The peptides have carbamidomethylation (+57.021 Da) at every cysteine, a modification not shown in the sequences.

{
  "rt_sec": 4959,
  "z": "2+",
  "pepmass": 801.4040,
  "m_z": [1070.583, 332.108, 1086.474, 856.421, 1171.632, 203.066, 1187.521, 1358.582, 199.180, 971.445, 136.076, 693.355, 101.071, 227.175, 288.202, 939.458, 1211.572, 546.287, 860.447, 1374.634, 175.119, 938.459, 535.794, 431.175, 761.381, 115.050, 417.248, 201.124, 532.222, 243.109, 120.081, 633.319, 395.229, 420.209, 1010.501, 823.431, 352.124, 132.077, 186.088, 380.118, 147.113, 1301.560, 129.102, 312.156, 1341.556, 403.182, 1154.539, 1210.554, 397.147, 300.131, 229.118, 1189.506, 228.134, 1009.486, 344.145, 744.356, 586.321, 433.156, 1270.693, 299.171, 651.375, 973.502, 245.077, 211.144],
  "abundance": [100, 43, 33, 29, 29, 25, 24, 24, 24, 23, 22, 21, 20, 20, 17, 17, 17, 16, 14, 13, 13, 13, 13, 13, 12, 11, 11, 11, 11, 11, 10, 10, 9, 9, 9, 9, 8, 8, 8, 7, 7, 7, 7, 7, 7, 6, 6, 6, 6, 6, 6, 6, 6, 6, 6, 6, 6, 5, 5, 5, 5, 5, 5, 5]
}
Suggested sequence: SDEVTPLVQNVTGDK 99%
Mods: none; Formula: C67H112N18O27; Calculated monoisotopic mass: 1600.7944 Da; Explained intensity: 39%; Measured neutral mass: 1600.793 Da
Explained peaks: 147.113: y(1), 420.209: y(4), 633.319: y(6), 761.381: y(7), 860.447: y(8), 1070.583: y(10), 535.794: y(10) 2+, 1171.632: y(11), 586.321: y(11) 2+, 1270.693: y(12), 203.066: b(2), 332.108: b(3), 431.175: b(4), 532.222: b(5), 129.102: y(1)-H2O, 403.182: y(4)-NH3, 744.356: y(7)-NH3, 344.145: int(DEV), 101.071: Imm-Q

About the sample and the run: Protease for the digest: trypsin. The method of fragmentation was HCD.